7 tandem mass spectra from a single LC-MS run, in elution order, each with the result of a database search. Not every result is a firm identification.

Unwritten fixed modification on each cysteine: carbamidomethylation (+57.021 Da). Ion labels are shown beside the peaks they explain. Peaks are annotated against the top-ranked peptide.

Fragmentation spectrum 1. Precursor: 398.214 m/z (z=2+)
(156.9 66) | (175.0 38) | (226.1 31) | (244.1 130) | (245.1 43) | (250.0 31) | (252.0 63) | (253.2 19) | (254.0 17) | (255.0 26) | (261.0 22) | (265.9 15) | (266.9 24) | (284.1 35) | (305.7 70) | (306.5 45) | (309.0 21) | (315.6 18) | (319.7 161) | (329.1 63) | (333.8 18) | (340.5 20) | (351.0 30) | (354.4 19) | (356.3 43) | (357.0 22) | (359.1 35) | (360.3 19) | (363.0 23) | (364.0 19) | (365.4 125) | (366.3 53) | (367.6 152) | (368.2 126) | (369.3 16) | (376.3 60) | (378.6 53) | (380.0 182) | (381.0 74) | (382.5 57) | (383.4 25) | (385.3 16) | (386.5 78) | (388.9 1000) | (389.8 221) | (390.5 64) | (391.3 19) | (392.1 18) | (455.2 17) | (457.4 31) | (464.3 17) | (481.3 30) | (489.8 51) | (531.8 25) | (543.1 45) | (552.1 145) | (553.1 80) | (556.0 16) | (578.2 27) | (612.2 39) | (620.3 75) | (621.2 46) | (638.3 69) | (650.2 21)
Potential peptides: not identified

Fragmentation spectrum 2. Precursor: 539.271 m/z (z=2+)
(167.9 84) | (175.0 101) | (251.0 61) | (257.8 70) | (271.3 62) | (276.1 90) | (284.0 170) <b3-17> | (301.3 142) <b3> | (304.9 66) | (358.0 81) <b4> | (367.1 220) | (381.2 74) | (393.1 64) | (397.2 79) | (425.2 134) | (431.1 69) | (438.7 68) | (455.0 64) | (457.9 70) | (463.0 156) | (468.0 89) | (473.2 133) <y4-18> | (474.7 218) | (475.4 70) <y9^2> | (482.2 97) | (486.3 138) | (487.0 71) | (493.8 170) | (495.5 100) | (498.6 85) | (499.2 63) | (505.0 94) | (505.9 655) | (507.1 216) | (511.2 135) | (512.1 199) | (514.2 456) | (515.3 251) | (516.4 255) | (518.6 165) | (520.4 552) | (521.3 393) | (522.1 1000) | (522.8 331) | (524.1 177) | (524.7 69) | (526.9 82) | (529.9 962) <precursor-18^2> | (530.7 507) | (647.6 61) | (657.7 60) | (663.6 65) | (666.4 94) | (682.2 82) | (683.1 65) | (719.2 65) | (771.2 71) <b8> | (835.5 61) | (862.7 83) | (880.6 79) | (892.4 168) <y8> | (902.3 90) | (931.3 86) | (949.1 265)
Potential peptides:
- KGDGTQLACK [medium, 70%]

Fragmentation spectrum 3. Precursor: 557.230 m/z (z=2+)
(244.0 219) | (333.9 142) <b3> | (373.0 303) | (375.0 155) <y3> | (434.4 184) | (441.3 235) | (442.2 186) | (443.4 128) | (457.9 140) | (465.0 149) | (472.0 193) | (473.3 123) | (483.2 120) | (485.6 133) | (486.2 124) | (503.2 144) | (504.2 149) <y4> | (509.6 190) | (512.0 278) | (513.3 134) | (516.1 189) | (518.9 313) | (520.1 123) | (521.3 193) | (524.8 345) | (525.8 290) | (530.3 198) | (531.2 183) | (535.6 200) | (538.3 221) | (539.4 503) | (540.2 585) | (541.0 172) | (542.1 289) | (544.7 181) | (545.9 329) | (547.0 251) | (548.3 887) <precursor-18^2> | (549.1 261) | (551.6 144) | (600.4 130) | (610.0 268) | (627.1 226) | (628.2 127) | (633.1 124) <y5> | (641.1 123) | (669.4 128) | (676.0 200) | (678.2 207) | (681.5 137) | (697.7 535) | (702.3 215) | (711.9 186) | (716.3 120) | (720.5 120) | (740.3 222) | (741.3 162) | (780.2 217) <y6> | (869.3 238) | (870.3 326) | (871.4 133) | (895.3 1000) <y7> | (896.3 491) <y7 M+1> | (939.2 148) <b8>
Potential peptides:
- SMDFEEAER [fairly high, 90%]
Mods: none
Chemical formula: C45H68N12O19S
Intensity explained: 22%
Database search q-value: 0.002

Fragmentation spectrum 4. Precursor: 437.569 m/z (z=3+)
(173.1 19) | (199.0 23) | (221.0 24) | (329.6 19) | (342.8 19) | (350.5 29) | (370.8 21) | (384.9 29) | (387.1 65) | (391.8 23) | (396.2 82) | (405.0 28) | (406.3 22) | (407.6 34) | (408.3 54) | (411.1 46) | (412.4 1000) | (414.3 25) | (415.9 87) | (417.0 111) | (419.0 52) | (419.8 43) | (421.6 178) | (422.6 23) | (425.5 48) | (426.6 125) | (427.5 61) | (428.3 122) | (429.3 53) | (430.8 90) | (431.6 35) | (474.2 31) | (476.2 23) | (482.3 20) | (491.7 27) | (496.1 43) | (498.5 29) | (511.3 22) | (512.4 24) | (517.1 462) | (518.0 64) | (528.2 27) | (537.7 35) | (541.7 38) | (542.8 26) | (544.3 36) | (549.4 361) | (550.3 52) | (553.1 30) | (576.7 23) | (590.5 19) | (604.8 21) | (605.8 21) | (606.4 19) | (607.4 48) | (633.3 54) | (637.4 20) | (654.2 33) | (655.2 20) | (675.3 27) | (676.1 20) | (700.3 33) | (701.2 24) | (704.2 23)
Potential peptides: none found

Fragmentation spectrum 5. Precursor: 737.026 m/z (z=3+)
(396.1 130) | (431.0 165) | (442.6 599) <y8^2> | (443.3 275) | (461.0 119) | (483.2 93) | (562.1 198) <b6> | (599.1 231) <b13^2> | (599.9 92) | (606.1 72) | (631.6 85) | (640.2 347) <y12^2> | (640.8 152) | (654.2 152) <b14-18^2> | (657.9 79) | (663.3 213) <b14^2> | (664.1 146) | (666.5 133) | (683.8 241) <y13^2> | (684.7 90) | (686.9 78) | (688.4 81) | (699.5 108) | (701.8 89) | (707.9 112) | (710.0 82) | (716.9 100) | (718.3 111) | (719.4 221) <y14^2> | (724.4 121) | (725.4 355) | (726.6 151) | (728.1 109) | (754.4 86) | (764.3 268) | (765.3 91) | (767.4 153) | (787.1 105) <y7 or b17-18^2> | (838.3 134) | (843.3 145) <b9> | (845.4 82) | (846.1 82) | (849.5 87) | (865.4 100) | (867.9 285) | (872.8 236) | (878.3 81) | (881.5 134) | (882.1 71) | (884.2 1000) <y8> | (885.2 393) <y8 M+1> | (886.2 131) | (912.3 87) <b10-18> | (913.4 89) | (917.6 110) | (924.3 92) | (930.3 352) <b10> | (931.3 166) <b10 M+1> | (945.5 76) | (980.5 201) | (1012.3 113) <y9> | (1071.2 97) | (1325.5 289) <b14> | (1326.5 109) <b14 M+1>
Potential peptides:
- CTAGATPLASPGLQPPAEDEAR [fairly high, 90%]
Mods: only the fixed ones
Chemical formula: C92H149N27O34S
Intensity explained: 46%
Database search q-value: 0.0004

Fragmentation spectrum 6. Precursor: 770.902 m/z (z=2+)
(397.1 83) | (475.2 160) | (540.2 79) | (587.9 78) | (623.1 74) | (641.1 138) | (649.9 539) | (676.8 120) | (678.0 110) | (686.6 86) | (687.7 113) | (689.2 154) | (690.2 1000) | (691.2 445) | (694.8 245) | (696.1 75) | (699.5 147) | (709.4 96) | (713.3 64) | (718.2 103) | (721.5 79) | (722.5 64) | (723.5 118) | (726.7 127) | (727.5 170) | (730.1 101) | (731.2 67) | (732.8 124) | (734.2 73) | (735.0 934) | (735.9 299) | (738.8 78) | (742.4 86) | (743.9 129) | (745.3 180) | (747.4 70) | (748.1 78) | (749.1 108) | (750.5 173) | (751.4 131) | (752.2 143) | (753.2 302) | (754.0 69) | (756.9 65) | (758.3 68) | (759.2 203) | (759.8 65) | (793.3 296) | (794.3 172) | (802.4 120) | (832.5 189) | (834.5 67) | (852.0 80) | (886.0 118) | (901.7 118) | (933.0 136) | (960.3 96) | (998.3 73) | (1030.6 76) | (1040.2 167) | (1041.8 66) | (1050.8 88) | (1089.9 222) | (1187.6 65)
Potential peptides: none found

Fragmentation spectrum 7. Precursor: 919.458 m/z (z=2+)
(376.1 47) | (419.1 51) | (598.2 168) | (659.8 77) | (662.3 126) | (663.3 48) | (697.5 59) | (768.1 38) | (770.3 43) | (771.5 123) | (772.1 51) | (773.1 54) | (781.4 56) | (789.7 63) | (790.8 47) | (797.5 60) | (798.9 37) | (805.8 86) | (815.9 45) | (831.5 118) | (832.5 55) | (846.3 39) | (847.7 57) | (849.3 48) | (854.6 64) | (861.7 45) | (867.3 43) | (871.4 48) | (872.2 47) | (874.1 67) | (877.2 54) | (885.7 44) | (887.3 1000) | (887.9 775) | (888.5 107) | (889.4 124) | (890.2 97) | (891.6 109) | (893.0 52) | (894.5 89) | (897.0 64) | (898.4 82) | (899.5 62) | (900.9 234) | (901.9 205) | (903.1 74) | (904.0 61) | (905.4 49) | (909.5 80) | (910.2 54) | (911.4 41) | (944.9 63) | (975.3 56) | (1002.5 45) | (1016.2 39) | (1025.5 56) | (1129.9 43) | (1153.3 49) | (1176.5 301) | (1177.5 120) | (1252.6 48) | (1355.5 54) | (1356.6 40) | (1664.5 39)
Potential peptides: none found

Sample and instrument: The enzyme used for digestion was trypsin. Fragmented using CID. Expect fragment mass errors of up to 0.5 m/z.